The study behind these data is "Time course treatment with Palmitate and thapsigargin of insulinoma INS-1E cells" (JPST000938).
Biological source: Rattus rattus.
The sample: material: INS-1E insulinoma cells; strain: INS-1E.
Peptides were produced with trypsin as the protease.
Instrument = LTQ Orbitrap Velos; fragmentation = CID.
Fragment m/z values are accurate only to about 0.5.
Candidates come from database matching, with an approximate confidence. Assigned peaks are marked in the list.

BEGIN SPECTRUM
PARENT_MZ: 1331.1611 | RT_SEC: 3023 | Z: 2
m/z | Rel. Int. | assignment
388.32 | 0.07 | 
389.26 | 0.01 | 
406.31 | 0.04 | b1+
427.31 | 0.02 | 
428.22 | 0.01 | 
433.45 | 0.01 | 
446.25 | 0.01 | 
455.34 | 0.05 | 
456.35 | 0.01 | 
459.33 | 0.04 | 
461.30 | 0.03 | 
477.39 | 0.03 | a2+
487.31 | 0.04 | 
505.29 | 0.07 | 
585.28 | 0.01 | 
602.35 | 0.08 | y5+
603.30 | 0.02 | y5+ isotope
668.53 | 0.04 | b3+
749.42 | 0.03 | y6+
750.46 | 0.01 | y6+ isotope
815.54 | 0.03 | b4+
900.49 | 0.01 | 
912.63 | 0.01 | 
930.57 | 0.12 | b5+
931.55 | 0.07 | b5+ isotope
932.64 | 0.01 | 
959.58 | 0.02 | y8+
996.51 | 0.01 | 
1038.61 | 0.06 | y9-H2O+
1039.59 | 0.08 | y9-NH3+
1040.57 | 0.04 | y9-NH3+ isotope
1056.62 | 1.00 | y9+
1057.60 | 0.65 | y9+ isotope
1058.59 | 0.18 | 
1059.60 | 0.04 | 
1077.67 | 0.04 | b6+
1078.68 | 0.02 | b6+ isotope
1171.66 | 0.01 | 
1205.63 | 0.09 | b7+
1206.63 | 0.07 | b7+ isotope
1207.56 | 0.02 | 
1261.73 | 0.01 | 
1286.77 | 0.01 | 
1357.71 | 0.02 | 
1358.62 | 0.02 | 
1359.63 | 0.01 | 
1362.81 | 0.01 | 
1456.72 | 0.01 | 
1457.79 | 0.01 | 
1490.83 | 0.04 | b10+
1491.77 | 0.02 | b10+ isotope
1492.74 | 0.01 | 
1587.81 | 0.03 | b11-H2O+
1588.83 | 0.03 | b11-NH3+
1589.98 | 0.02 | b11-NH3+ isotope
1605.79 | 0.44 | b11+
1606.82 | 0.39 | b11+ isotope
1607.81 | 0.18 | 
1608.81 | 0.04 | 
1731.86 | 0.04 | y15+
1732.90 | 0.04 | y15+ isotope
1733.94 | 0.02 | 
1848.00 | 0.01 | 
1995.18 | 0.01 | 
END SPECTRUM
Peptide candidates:
1. [+304.2054]-TVYFDFQVGEDPPLFPSENR | secure, 99%
Mods: an iTRAQ 8-plex tag on the N-terminus; Molecular formula: C116[13C]7H177N28[15N]O37; Calculated mass: 2660.3065 Da; Matched intensity: 77%; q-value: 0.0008; Protein match: Transmembrane emp24 domain-containing protein 7 (Tmed7, D3ZTX0); Residues: 123-142; Residues whose order the peaks leave open: V2-Y3, V8-E10, P13-L14, P16-R20